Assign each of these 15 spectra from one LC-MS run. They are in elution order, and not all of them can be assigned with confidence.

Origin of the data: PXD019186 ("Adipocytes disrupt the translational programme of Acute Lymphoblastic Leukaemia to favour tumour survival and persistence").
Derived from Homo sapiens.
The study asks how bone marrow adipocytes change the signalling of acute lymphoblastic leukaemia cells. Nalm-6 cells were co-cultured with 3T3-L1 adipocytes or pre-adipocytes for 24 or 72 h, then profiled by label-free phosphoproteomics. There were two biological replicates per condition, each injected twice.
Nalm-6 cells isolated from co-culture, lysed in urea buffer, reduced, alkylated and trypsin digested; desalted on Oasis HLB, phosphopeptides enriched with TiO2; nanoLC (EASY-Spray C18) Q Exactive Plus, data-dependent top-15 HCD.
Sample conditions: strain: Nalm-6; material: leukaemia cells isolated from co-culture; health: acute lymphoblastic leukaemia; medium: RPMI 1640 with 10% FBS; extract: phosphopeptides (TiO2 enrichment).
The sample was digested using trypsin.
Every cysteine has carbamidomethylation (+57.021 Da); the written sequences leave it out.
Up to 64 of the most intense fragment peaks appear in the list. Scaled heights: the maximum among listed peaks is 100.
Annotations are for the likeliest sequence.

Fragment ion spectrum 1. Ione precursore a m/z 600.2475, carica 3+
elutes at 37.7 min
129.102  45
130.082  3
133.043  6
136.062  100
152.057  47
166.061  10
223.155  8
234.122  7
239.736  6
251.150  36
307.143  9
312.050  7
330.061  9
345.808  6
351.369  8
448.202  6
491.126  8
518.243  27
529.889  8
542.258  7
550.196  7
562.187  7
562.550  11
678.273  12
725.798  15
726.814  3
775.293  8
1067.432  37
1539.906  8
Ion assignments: 307.143 = y2; 518.243 = y4; 678.273 = y5; 1067.432 = y8; 251.150 = b2; 129.102 = y1-H2O; 725.798 = y12-H3PO4 2+; 223.155 = a2; 491.126 = int. HS[+79.9663]GE; 550.196 = int. PYEC; 133.043 = immonium C(cam)
Possible peptides: {"IHS[+79.9663]GEKPYECPNCK": "fairly high, 90%"}
Chemical formula: C72H112N21O27PS2
Backbone bonds with an ion: 5 of 13
Order not fixed by the main ion series: I1-H2, S3-K6, P7-E9, P11-N12, C13-K14

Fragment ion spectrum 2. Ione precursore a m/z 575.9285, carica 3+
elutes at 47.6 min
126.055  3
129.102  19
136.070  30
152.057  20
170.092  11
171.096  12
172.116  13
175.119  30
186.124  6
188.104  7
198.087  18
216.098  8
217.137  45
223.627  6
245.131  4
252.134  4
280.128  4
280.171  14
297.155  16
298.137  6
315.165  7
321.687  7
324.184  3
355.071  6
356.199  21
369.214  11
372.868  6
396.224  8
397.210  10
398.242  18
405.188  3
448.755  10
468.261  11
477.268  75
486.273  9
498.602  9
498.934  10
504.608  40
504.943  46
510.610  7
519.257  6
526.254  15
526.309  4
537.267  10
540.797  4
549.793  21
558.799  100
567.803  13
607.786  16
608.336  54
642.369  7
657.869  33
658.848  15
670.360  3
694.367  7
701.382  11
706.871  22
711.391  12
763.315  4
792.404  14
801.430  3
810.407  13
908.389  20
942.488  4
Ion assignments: 175.119 = y1; 223.627 = y3 2+; 280.171 = y4 2+; 216.098 = b2; 315.165 = b3; 642.369 = y5-H3PO4; 321.687 = y5-H3PO4 2+; 405.188 = y6-H3PO4 2+; 526.254 = y9-H3PO4 2+; 607.786 = y10-H3PO4 2+; 198.087 = b2-H2O; 297.155 = b3-H2O; 298.137 = b3-NH3; 396.224 = b4-H2O; 397.210 = b4-NH3; 801.430 = b8-H2O; 188.104 = a2
Possible peptides: {"QSVVYGGKS[+79.9663]T[+79.9663]IRDR": "medium, 75%", "QSVVY[+79.9663]GGKST[+79.9663]IRDR": "very low, 20%"}
These differ only in where the modification sits.

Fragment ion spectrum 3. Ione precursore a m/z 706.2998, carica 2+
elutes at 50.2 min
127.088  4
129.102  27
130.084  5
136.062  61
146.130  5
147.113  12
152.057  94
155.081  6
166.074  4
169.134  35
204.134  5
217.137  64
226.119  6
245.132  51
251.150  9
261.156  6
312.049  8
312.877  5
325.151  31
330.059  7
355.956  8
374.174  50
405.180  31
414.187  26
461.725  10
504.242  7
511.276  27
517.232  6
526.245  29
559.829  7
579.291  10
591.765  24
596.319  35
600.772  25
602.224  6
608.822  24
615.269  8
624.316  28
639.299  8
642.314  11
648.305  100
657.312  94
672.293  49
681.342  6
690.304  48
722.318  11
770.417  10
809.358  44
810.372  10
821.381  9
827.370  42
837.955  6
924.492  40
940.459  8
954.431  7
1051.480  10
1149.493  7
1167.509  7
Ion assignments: 147.113 = y1; 204.134 = y2; 602.224 = y6; 245.132 = b2; 374.174 = b3; 624.316 = b5; 681.342 = b6; 810.372 = b7; 954.431 = b9; 129.102 = y1-H2O; 130.084 = y1-NH3; 504.242 = y6-H3PO4; 690.304 = y8-H3PO4; 827.370 = y9-H3PO4; 414.187 = y9-H3PO4 2+; 600.772 = y12-H3PO4 2+; 1167.509 = b12-H3PO4; 217.137 = a2; 596.319 = a5; 657.312 = precursor-H3PO4 2+
Possible peptides: {"LMELHGEGSSS[+79.9663]GK": "low, 45%", "LMELHGEGSS[+79.9663]SGK": "low, 40%", "LMELHGEGS[+79.9663]SSGK": "very low, 10%"}
These differ only in where the modification sits.

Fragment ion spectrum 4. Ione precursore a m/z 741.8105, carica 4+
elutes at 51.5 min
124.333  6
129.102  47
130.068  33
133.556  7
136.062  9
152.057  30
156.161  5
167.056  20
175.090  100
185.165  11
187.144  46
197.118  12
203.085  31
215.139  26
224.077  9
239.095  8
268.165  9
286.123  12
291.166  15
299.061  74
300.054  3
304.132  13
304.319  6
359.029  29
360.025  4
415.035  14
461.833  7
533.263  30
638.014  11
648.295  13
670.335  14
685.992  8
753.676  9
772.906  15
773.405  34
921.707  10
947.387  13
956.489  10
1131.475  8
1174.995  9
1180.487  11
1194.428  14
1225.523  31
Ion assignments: 291.166 = y3; 533.263 = y5; 648.295 = y6; 1180.487 = y21 2+; 203.085 = b2; 304.132 = b3; 129.102 = y1-H2O; 1194.428 = y11-H3PO4; 1131.475 = y21-H3PO4 2+; 1174.995 = y22-H3PO4 2+; 1225.523 = y23-H3PO4 2+; 286.123 = b3-H2O; 175.090 = a2
Possible peptides: {"MATLTSGGEKPNKDLESCS[+79.9663]DDDNQGSK": "low, 60%", "MATLTSGGEKPNKDLES[+79.9663]CSDDDNQGSK": "very low, 30%"}
These differ only in where the modification sits.

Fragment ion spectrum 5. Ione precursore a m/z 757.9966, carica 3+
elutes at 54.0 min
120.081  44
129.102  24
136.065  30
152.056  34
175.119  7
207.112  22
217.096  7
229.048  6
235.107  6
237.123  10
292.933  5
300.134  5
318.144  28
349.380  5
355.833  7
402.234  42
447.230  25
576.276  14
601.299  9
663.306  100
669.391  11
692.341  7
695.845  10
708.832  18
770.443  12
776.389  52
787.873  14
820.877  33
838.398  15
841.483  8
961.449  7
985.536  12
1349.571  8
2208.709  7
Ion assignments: 175.119 = y1; 447.230 = y5; 576.276 = y6; 663.306 = y7; 776.389 = y8; 695.845 = y13 2+; 235.107 = b2; 787.873 = y15-H3PO4 2+; 838.398 = y16-H3PO4 2+; 217.096 = b2-H2O; 318.144 = b3-H2O; 207.112 = a2; 120.081 = immonium F
Possible peptides: {"FSTYTS[+79.9663]DKDENKLSEASGGR": "fairly high, 90%"}
Chemical formula: C91H143N26O40P
Backbone bonds with an ion: 7 of 19
Order not fixed by the main ion series: F1-S2, T3-D7, K8-K12, A16-G19

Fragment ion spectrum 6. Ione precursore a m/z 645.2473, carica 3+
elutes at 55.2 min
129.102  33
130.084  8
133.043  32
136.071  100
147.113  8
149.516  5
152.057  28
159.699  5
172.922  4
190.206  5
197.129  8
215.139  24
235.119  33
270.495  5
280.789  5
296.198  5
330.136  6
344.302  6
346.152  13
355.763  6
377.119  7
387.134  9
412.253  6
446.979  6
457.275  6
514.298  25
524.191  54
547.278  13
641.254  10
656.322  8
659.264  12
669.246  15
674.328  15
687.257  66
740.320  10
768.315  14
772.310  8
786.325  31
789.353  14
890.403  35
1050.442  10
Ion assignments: 147.113 = y1; 772.310 = y6; 235.119 = b2; 524.191 = b4; 687.257 = b5; 786.325 = b6; 129.102 = y1-H2O; 130.084 = y1-NH3; 457.275 = y4-H3PO4; 514.298 = y5-H3PO4; 674.328 = y6-H3PO4; 789.353 = y7-H3PO4; 890.403 = y8-H3PO4; 1050.442 = y9-H3PO4; 346.152 = b3-H2O; 669.246 = b5-H2O; 768.315 = b6-H2O; 659.264 = a5; 387.134 = int. PEC; 133.043 = immonium C(cam)
Possible peptides: {"HPECYVCTDCGT[+79.9663]NLK": "high, 99%"}
Chemical formula: C75H117N22O30PS3
Backbone bonds with an ion: 6 of 14
Order not fixed by the main ion series: H1-P2, E3-C4, C7-D9, C10-L14

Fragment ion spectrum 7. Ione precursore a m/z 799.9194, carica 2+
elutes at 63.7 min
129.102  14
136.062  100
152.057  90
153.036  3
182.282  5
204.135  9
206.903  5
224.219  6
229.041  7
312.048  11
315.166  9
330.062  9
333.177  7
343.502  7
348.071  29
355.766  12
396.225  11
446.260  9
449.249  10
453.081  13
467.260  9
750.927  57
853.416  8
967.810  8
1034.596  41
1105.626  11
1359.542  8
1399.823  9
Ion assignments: 204.135 = y2; 333.177 = y3; 446.260 = y4; 1034.596 = y9; 1105.626 = y10; 129.102 = y1-H2O; 315.166 = y3-H2O; 396.225 = b4-H3PO4; 467.260 = b5-H3PO4; 750.927 = precursor-H3PO4 2+
Possible peptides: {"S[+79.9663]PTKAPHLQLIEGK": "medium, 80%", "SPT[+79.9663]KAPHLQLIEGK": "very low, 5%"}
These differ only in where the modification sits.

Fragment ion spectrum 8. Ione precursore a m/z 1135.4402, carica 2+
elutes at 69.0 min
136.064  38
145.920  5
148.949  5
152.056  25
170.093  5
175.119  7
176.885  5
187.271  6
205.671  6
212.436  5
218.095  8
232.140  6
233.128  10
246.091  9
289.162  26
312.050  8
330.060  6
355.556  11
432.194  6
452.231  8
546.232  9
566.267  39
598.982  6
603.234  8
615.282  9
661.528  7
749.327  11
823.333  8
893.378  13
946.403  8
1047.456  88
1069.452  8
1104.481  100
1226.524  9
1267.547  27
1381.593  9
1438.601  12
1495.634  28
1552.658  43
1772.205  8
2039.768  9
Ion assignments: 175.119 = y1; 232.140 = y2; 289.162 = y3; 566.267 = y6; 246.091 = b2; 749.327 = y9-H3PO4; 893.378 = y11-H3PO4; 1047.456 = y13-H3PO4; 1104.481 = y14-H3PO4; 1267.547 = y15-H3PO4; 1381.593 = y16-H3PO4; 1438.601 = y17-H3PO4; 1495.634 = y18-H3PO4; 1552.658 = y19-H3PO4; 218.095 = a2; 546.232 = int. PYGGGN
Possible peptides: {"NMGGPYGGGNYGPGGSGGS[+79.9663]GGYGGR": "fairly high, 90%", "NMGGPYGGGNYGPGGS[+79.9663]GGSGGYGGR": "very low, 5%"}
These differ only in where the modification sits.
Chemical formula: C90H129N30O36PS
Backbone bonds with an ion: 5 of 24
Order not fixed by the main ion series: N1-M2, G3-S19, G20-Y22

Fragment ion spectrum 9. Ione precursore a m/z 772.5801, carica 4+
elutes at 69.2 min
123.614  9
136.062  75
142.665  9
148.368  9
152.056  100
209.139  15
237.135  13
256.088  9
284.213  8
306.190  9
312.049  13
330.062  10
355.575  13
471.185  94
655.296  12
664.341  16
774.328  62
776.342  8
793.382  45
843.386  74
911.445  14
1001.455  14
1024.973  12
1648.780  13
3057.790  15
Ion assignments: 471.185 = y8 2+; 237.135 = b2; 664.341 = b6; 793.382 = b7; 843.386 = y8-H3PO4; 1024.973 = b18-H3PO4 2+; 209.139 = a2
Possible peptides: {"HVIADQEVMETNRVES[+79.9663]VEPSENEAS[+79.9663]K": "very low, 35%", "HVIADQEVMETNRVES[+79.9663]VEPS[+79.9663]ENEASK": "very low, 10%", "HVIADQEVMET[+79.9663]NRVESVEPSENEAS[+79.9663]K": "very low, 10%"}
These differ only in where the modification sits.

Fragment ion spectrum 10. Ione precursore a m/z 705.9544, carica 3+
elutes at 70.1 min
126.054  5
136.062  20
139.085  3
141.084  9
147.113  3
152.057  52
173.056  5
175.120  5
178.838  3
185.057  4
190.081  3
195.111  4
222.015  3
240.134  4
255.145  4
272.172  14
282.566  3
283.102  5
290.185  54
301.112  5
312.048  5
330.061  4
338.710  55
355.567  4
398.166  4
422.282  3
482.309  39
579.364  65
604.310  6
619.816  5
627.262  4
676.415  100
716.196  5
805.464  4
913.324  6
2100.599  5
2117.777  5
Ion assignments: 175.120 = y1; 272.172 = y2; 482.309 = y4; 579.364 = y5; 290.185 = y5 2+; 676.415 = y6; 338.710 = y6 2+; 805.464 = y7; 173.056 = b2; 301.112 = b3; 398.166 = b4; 627.262 = b7; 255.145 = y2-NH3; 283.102 = b3-H2O; 195.111 = int. PP; 240.134 = int. PAA
Possible peptides: {"GDQPAASGDS[+79.9663]DDDEPPPLPR": "medium, 70%", "GDQPAAS[+79.9663]GDSDDDEPPPLPR": "very low, 25%"}
These differ only in where the modification sits.

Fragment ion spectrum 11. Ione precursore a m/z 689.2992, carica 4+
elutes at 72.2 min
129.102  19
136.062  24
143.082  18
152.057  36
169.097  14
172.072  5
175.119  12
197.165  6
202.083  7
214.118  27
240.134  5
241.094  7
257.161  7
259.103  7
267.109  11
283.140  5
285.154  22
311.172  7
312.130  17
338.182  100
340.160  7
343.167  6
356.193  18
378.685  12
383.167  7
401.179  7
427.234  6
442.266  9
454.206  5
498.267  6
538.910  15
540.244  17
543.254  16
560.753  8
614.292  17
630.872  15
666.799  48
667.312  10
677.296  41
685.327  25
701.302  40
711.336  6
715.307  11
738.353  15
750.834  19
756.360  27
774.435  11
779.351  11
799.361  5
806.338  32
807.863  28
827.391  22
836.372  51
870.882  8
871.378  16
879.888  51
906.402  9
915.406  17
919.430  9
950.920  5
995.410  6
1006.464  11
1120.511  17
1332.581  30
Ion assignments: 175.119 = y1; 338.182 = y2; 540.244 = y4; 677.296 = y5; 806.338 = y6; 919.430 = y7; 1006.464 = y8; 1120.511 = y9; 560.753 = y9 2+; 1332.581 = y11; 666.799 = y11 2+; 172.072 = b3; 259.103 = b4; 401.179 = b6; 543.254 = b8; 614.292 = b9; 685.327 = b10; 756.360 = b11; 827.391 = b12; 701.302 = y12-H3PO4 2+; 750.834 = y13-H3PO4 2+; 779.351 = y14-H3PO4 2+; 807.863 = y15-H3PO4 2+; 836.372 = y16-H3PO4 2+; 879.888 = y17-H3PO4 2+; 915.406 = y18-H3PO4 2+; 950.920 = y19-H3PO4 2+; 241.094 = b4-H2O; 312.130 = b5-H2O; 383.167 = b6-H2O; 454.206 = b7-H2O; 667.312 = b10-H2O; 738.353 = b11-H2O; 143.082 = int. AA; 202.083 = int. NS; 214.118 = int. AAA; 267.109 = int. EH; 285.154 = int. AAAA
Possible peptides: {"GGGSAAAAAAAAASGGGVS[+79.9663]PDNSIEHSDYR": "high, 99%"}
Chemical formula: C108H169N36O47P
Backbone bonds with an ion: 17 of 29
Order not fixed by the main ion series: A13-S19, P20-D21, S27-D28

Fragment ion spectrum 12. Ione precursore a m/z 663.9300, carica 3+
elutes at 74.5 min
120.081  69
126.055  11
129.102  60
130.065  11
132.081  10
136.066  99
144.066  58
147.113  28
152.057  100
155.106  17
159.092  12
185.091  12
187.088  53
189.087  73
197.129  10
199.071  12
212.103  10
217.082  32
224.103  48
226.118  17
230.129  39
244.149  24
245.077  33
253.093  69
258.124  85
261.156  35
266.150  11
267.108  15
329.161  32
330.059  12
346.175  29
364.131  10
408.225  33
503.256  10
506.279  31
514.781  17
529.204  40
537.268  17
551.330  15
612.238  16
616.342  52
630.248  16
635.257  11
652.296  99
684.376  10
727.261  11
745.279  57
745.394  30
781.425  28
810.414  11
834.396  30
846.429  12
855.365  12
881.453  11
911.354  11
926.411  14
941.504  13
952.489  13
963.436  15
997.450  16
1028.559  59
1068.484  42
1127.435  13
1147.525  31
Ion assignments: 147.113 = y1; 261.156 = y2; 408.225 = y3; 537.268 = y4; 652.296 = y5; 217.082 = b2; 630.248 = b5; 745.279 = b6; 727.261 = b12 2+; 129.102 = y1-H2O; 834.396 = y7-H3PO4; 963.436 = y8-H3PO4; 1147.525 = y10-H3PO4; 199.071 = b2-H2O; 612.238 = b5-H2O; 911.354 = b8-H2O; 1127.435 = b10-H3PO4; 189.087 = a2; 529.204 = int. FEHD; 120.081 = immonium F
Possible peptides: {"DTFEHDPSES[+79.9663]IDEFNK": "fairly high, 85%", "DTFEHDPS[+79.9663]ESIDEFNK": "very low, 15%"}
These differ only in where the modification sits.
Chemical formula: C82H117N20O36P
Backbone bonds with an ion: 8 of 15
Order not fixed by the main ion series: D1-T2, F3-H5, P7-I11

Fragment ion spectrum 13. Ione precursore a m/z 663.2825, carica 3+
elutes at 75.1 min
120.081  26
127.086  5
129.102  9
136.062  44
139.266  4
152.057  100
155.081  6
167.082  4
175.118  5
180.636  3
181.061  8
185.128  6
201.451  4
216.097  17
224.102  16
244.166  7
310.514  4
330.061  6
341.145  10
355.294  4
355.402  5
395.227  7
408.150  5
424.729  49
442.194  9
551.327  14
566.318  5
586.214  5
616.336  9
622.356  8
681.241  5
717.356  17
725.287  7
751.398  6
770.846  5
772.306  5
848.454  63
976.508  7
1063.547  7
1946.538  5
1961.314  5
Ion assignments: 395.227 = y3; 622.356 = y5; 751.398 = y6; 848.454 = y7; 424.729 = y7 2+; 976.508 = y9; 1063.547 = y10; 216.097 = b2; 129.102 = y1-H2O; 586.214 = b6-H3PO4; 341.145 = int. PEN; 120.081 = immonium F
Possible peptides: {"SQDADS[+79.9663]PGSSGAPENLTFK": "medium, 80%", "SQDADSPGS[+79.9663]SGAPENLTFK": "very low, 5%"}
These differ only in where the modification sits.

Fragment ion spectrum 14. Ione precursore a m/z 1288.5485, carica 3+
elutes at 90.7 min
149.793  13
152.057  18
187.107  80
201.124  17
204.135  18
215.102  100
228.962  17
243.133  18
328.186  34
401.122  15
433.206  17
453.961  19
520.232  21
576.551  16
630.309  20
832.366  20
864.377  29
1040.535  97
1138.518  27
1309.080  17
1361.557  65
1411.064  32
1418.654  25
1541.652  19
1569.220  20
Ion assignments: 204.135 = y2; 433.206 = y4; 520.232 = y5; 864.377 = y8; 215.102 = b2; 328.186 = b3; 630.309 = b6; 832.366 = b8; 1361.557 = y26-H3PO4 2+; 187.107 = a2; 201.124 = int. IS
Possible peptides: {"DVISNTSDVIGTCEAADVAQKVDEDS[+79.9663]AEDTQSNDGK": "medium, 65%", "DVISNTSDVIGT[+79.9663]CEAADVAQKVDEDSAEDTQSNDGK": "very low, 15%"}
These differ only in where the modification sits.

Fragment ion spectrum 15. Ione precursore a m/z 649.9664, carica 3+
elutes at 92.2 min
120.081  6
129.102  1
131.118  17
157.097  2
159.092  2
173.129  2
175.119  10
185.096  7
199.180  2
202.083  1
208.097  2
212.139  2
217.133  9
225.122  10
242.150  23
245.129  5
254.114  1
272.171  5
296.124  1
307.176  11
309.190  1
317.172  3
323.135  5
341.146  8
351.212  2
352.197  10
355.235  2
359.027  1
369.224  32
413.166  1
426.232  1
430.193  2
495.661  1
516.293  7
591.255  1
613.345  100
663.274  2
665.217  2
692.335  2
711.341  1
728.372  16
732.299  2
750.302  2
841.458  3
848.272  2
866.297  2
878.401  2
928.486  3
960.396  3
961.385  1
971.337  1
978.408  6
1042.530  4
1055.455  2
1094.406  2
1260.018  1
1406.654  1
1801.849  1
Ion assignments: 175.119 = y1; 272.171 = y2; 369.224 = y3; 516.293 = y4; 613.345 = y5; 307.176 = y5 2+; 728.372 = y6; 841.458 = y7; 928.486 = y8; 1042.530 = y9; 242.150 = b2; 426.232 = b4; 351.212 = y3-H2O; 352.197 = y3-NH3; 711.341 = y6-NH3; 225.122 = b2-NH3; 202.083 = int. NS; 217.133 = int. PF-CO; 245.129 = int. PF; 323.135 = int. PEN-H2O; 341.146 = int. PEN; 430.193 = int. NSLD; 665.217 = int. PSSS[+79.9663]PE; 120.081 = immonium F
Possible peptides: {"LQPSSS[+79.9663]PENSLDPFPPR": "medium, 75%", "LQPSS[+79.9663]SPENSLDPFPPR": "very low, 20%"}
These differ only in where the modification sits.